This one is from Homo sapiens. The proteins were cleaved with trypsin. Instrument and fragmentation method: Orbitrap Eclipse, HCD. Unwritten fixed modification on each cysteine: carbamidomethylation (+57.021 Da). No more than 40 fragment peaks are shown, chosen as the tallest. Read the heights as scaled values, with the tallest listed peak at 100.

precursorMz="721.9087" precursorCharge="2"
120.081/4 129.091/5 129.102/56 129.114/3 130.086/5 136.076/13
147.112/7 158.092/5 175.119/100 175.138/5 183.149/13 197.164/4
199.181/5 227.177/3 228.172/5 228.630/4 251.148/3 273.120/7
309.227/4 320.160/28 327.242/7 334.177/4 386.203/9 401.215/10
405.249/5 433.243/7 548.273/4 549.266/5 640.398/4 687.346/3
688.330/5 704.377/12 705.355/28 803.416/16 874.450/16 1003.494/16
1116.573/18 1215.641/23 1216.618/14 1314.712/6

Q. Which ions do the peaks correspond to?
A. y(1) +K (147.112) | y(7) (803.416) | y(8) +A (874.450) | y(9) +E (1003.494) | y(10) +L (1116.573) | y(11) +V (1215.641) | y(12) +V (1314.712) | b(2) +KV (228.172) | b(3) +V (327.242) | b(6) +LEA (640.398) | y(1)-H2O (129.102) | y(1)-NH3 (130.086) | b(3)-H2O (309.227)

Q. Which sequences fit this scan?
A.
- KVVLEAPDETTLK (0.99)

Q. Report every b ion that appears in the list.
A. b2, b3 and b6.

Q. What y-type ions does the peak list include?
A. y1, y7, y8, y9, y10, y11 and y12.

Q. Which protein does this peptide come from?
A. Putative peptidyl-tRNA hydrolase PTRHD1 (PTRHD1, Q6GMV3), residues 80 to 92.

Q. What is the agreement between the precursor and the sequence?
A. Error 0.0 ppm vs. calculated m/z 721.9087.